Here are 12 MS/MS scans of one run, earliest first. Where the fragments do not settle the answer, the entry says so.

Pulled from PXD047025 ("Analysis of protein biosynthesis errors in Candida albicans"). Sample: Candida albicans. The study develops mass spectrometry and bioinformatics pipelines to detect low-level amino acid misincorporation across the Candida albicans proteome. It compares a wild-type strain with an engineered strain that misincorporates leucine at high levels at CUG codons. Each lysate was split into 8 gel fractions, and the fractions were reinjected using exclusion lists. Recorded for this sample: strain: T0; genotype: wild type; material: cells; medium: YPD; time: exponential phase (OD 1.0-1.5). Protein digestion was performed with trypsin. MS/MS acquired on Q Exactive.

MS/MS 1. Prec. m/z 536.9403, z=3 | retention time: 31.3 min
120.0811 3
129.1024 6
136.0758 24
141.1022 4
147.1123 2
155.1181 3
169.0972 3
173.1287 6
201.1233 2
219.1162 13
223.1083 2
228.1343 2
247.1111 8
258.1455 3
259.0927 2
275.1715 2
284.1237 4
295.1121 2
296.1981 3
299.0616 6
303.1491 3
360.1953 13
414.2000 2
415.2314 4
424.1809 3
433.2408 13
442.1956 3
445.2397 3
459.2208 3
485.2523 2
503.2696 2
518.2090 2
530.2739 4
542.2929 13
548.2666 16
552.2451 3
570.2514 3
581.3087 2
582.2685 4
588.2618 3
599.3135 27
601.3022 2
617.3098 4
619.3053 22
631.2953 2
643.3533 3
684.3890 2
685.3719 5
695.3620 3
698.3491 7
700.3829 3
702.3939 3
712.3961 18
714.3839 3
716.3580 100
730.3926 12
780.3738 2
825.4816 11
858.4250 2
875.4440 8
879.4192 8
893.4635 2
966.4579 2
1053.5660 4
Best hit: no peptide assigned

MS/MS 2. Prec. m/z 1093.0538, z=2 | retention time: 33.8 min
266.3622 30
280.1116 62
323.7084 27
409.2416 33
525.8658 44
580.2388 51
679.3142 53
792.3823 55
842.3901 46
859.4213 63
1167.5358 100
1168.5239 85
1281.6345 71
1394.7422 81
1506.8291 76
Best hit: [Carbamidomethyl]-TSGNYVIIIGHNPDENKTR, 35%; else other, 65%
Peak assignments: b5 (580.2388), b6 (679.3142), b7 (792.3823), y7-NH3 (842.3901), y7 (859.4213), y10 (1167.5358), y13 (1506.8291)

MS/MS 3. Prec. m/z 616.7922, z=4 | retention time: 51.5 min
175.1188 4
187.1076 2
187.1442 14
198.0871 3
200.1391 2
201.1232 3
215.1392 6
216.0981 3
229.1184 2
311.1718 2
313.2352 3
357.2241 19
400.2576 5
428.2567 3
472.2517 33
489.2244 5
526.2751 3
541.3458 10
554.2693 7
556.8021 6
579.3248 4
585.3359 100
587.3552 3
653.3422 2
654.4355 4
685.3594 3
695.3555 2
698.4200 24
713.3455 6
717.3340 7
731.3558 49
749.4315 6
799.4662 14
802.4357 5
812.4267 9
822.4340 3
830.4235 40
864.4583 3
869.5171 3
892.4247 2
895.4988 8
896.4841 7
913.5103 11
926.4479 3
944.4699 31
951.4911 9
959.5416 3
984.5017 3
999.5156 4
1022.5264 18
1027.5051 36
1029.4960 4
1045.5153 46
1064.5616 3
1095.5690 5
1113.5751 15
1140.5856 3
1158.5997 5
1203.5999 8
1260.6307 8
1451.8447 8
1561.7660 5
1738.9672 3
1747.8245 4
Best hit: unidentified

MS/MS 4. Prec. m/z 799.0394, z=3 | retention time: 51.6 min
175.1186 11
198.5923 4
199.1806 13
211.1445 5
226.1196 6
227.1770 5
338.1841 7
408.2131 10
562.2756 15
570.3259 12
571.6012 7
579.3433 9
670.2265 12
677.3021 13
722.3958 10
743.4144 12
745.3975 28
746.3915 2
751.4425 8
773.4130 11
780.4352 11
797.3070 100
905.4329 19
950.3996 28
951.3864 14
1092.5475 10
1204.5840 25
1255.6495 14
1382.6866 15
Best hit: GRVFE[Carbamidomethyl]VC[Carbamidomethyl]LADLQGSEDHSYR, 20%; else [Carbamidomethyl]-GRVFEVC[Carbamidomethyl]LADLQGSEDHSYR, 15%; else other, 65%
Peak assignments under the best match: y1 (175.1186), y2 (338.1841), y4 (562.2756), y5 (677.3021), b6 (745.3975), b7 (905.4329), y8 (950.3996), b10 (1204.5840)

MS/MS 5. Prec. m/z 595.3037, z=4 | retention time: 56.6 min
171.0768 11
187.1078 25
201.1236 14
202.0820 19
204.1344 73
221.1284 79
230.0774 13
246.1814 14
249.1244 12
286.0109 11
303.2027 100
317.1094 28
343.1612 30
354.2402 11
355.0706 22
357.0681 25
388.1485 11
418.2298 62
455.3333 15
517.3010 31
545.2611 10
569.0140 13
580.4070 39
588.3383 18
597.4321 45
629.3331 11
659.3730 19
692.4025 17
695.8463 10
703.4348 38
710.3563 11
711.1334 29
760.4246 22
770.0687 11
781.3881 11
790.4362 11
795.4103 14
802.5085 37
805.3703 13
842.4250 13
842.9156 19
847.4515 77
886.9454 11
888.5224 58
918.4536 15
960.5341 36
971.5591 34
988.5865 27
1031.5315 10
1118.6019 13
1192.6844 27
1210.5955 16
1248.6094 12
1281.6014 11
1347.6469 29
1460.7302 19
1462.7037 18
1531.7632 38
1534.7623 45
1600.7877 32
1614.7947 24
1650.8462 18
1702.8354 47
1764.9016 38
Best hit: ASNDLINKDFYHLSTAAVDVK[Carbamidomethyl], 70%; else ASNDLINKDFYHLSTAAVD[Carbamidomethyl]VK, 5%; else other, 25%
Peak assignments under the best match: y1-NH3 (187.1078), internal-LS (201.1236), internal-SN (202.0820), y1 (204.1344), internal-ND (230.0774), y2 (303.2027), internal-SND (317.1094), internal-NDL (343.1612), b4 (388.1485), y3 (418.2298), y4 (517.3010), y5 (588.3383), y6 (659.3730), y12-NH3++ (695.8463), b7-H2O (710.3563), y7 (760.4246), y8 (847.4515), b16-H2O++ (886.9454), y9 (960.5341), b11 (1281.6014), b13 (1531.7632), b14-H2O (1600.7877), y14 (1650.8462), b15-NH3 (1702.8354), y15 (1764.9016)

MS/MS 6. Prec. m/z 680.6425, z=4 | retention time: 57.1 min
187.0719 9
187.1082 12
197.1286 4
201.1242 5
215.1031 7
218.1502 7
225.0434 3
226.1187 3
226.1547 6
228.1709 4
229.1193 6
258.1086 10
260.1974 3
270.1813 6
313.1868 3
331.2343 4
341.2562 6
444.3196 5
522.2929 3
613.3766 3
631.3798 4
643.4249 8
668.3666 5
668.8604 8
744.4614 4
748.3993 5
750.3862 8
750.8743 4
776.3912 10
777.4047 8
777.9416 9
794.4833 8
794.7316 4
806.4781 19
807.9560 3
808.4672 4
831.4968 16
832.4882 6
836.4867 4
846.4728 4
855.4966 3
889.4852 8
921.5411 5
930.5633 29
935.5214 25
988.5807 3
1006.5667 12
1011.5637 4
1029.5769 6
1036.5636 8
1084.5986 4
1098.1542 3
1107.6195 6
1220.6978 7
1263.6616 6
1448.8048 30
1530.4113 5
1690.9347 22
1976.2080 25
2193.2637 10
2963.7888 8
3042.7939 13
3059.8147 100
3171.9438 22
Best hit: DVSPKPVVVKYGLNH[Carbamidomethyl]VVSLIENKK, 25%; else DVSPKPVVVK[Carbamidomethyl]YGLNHVVSLIENKK, 10%; else other, 65%
Peak assignments under the best match: a2 (187.1082), b2 (215.1031), y5 (631.3798), y6 (744.4614), y7 (831.4968), b9 (921.5411), y8 (930.5633), b15 (1690.9347), y19 (2193.2637)

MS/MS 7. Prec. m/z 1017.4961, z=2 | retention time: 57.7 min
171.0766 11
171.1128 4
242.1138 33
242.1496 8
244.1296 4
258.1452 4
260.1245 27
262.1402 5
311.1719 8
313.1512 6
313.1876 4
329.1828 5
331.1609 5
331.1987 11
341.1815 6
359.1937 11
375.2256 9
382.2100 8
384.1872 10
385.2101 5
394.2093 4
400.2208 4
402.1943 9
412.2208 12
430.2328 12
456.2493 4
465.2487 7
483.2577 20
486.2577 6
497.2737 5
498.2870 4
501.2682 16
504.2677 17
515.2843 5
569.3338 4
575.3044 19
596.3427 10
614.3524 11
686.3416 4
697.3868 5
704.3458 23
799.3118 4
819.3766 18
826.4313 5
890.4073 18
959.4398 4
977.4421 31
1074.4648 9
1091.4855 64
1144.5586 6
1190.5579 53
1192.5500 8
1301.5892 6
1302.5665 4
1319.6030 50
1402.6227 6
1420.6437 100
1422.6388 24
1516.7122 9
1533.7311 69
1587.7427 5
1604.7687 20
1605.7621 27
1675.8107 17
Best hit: TSAVAALTEVNSADEAELS[Formyl]K, 90%
Peak assignments: b2-H2O (171.0766), internal-AV (171.1128), b3-H2O (242.1138), internal-AVA (242.1496), y2-H2O (244.1296), internal-SAV (258.1452), b3 (260.1245), y2 (262.1402), internal-AVAA (313.1876), internal-SAVA (329.1828), a4 (331.1987), b4-H2O (341.1815), b4 (359.1937), y3 (375.2256), b5-H2O (412.2208), b5 (430.2328), b6-H2O (483.2577), y4-H2O (486.2577), b6 (501.2682), y4 (504.2677), y5 (575.3044), b7-H2O (596.3427), b7 (614.3524), y6-H2O (686.3416), b8-H2O (697.3868), y6 (704.3458), y7 (819.3766), b9-H2O (826.4313), y8 (890.4073), y9-H2O (959.4398), y9 (977.4421), y10-NH3 (1074.4648), y10 (1091.4855), y11 (1190.5579), y12-H2O (1301.5892), y12-NH3 (1302.5665), y12 (1319.6030), y13-H2O (1402.6227), y13 (1420.6437), y14-NH3 (1516.7122), y14 (1533.7311), y15-NH3 (1587.7427), y15 (1604.7687), y15 isotope (1605.7621), y16 (1675.8107)

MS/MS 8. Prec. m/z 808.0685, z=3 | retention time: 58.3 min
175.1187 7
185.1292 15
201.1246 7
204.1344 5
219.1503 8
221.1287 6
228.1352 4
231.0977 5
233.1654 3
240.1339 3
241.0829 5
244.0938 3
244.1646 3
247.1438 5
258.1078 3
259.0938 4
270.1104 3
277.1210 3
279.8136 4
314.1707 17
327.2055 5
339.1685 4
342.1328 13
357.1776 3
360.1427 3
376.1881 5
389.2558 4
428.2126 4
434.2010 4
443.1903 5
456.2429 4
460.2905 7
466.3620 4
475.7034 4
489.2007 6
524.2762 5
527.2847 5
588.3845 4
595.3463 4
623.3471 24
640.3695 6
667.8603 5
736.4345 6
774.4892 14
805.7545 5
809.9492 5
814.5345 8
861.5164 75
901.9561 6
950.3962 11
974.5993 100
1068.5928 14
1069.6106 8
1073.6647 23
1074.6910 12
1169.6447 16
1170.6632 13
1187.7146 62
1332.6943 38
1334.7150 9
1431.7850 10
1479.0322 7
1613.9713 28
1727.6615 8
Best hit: EETFIANEGVYTGQFIYAGKK[Carbamidomethyl], 50%; else EETFIANEGVYTGQFIYAGK[Carbamidomethyl]K, 25%; else other, 25%
Peak assignments under the best match: y1 (204.1344), a2 (231.0977), b2-H2O (241.0829), b2 (259.0938), b3-H2O (342.1328), b3 (360.1427), y3 (389.2558), y4 (460.2905), b4-H2O (489.2007), y5 (623.3471), y6 (736.4345), y16++ (901.9561), y9 (1068.5928), y10 (1169.6447), y11 (1332.6943), y12 (1431.7850)

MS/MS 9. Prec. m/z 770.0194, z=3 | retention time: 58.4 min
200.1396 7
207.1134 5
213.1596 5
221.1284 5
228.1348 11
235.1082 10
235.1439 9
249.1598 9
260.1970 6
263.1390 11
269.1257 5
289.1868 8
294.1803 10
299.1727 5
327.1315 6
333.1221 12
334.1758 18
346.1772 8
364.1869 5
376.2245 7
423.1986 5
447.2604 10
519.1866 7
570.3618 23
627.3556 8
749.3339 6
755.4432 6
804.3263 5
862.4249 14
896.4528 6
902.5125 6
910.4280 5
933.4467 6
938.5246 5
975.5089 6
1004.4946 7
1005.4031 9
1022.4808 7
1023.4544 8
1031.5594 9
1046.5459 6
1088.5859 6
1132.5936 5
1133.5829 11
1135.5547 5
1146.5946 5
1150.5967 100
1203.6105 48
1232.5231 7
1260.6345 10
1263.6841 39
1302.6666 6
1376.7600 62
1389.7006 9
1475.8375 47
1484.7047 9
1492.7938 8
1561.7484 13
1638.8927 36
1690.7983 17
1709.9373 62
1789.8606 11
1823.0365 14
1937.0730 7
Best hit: M[Oxidation]GQE[Carbamidomethyl]VEGDSVGDEFKGYIFK, 75%; else other, 25%
Peak assignments: b3-CH4SO (269.1257), y2 (294.1803), b3 (333.1221), b4 (519.1866), y5 (627.3556), y6 (755.4432), b7 (804.3263), y7 (902.5125), y8 (1031.5594), y9 (1146.5946), y10 (1203.6105), y11 (1302.6666), y12 (1389.7006), y14 (1561.7484), y15 (1690.7983), y16 (1789.8606)

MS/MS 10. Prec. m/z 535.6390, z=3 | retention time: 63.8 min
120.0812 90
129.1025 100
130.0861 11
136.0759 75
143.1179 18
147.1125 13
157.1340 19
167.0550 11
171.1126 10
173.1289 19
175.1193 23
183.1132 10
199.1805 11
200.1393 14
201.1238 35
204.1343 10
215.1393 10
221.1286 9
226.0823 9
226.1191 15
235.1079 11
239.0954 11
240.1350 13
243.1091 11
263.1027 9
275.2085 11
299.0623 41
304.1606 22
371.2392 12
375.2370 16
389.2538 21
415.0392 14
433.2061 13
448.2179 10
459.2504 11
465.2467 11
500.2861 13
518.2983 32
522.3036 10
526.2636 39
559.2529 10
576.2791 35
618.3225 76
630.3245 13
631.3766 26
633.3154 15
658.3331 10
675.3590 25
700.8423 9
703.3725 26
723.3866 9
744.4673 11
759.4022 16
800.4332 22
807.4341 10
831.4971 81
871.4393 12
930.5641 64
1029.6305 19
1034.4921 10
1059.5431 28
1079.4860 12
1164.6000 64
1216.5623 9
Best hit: YGLNQVVSLIENKK, 75%; else other, 25%
Peak assignments: y1-H2O (129.1025), y1-NH3 (130.0861), imm Y (136.0759), y1 (147.1125), y2 (275.2085), y3-H2O (371.2392), y3 (389.2538), b4 (448.2179), y4-H2O (500.2861), y4 (518.2983), b5-NH3 (559.2529), b5 (576.2791), y5 (631.3766), b6 (675.3590), y6 (744.4673), y7 (831.4971), y8 (930.5641), y9 (1029.6305)

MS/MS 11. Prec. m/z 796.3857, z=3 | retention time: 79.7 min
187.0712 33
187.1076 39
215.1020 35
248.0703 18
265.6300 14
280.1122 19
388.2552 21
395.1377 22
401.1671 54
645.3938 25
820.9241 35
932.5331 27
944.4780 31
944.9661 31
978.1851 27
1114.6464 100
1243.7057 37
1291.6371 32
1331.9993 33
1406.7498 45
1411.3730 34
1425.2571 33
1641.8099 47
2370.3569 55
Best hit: ADVDVSC[Carbamidomethyl]FSYEGIDAIKEALK[Carbamidomethyl], 25%; else ADVDVSC[Carbamidomethyl]FSYEGIDAIKE[Carbamidomethyl]ALK, 5%; else other, 70%
Peak assignments under the best match: b2 (187.0712), y1-NH3 (187.1076), internal-DV (215.1020), internal-SC[Carbamidomethyl] (248.0703), y3 (388.2552), internal-SC[Carbamidomethyl]F (395.1377), b4 (401.1671), y5 (645.3938), y14++ (820.9241), y10 (1114.6464), y12 (1406.7498)

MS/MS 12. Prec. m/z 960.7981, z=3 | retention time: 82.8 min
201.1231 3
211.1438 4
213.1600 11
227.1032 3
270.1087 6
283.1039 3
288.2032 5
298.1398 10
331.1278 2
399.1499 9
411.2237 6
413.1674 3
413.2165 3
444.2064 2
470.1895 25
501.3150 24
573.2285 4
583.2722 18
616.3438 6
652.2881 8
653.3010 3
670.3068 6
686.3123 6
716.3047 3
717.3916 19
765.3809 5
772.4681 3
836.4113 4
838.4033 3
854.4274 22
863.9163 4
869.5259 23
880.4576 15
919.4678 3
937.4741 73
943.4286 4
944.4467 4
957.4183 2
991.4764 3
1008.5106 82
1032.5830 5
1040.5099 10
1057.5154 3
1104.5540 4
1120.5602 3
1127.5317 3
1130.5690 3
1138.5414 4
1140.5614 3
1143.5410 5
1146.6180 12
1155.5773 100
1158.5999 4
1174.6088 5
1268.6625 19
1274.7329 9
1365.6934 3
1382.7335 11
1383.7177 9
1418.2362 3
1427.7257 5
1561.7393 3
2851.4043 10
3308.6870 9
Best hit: [Carbamidomethyl]-DPEAISLAWSADGQNLFAGYTDNVIR, 45%; else D[Carbamidomethyl]PEAISLAWSADGQNLFAGYTDNVIR, 30%; else other, 25%
Peak assignments under the best match: internal-IS (201.1231), internal-VI (213.1600), internal-PE (227.1032), b2 (270.1087), y2 (288.2032), internal-PEA (298.1398), internal-TDN (331.1278), b3 (399.1499), internal-PEAI (411.2237), internal-GQNL (413.2165), b4 (470.1895), y4 (501.3150), b5 (583.2722), y5 (616.3438), b6-H2O (652.2881), b6 (670.3068), y6 (717.3916), b7-H2O (765.3809), b8-H2O (836.4113), b8 (854.4274), y7 (880.4576), y8-H2O (919.4678), y8 (937.4741), y9-NH3 (991.4764), y9 (1008.5106), b9 (1040.5099), b10 (1127.5317), y10-NH3 (1138.5414), y21-H2O++ (1140.5614), y10 (1155.5773), y11 (1268.6625), y12-NH3 (1365.6934)